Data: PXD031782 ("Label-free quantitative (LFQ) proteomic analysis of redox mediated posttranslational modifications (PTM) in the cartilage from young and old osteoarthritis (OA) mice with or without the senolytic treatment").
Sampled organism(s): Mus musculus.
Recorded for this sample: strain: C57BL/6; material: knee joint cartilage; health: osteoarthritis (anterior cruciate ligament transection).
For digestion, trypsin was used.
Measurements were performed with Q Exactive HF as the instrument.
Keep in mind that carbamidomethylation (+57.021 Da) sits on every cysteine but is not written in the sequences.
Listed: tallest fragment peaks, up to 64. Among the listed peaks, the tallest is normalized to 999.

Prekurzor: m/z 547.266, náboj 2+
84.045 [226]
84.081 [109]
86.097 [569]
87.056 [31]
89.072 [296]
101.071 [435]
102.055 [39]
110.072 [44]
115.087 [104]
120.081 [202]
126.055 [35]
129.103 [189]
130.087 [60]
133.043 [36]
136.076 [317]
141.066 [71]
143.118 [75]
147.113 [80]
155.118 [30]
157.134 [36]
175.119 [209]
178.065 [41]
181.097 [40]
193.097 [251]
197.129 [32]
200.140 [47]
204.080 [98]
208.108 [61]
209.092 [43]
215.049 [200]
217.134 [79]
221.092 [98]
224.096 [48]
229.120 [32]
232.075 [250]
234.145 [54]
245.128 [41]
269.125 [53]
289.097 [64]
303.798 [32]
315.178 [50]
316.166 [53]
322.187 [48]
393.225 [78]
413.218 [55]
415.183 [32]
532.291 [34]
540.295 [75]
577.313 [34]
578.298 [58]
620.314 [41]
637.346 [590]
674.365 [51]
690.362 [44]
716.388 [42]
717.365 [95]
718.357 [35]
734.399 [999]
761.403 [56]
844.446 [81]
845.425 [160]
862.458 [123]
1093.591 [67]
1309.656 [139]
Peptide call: ACQPPFAFR
Probability correct: 99%
PTMs: only the fixed ones | Explained intensity: 47% | Backbone bonds with an ion: 7 of 8 | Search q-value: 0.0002 | Source protein: Integrin beta-2 (Itgb2, P11835) | Protein's organism: Mus musculus | Observed mass: 1092.517 Da | Stretches of unproven order: A1-C2
Fragment assignments: {"84.045": "imm(Q-NH3)", "101.071": "imm(Q)", "120.081": "imm(F)", "133.043": "imm(C(cam))", "175.119": "y1", "204.080": "a2", "232.075": "b2", "316.166": "internal PFA", "322.187": "y2", "393.225": "y3", "413.218": "internal PPFA", "540.295": "y4", "620.314": "y5-NH3", "637.346": "y5", "734.399": "y6", "845.425": "y7-NH3", "862.458": "y7"}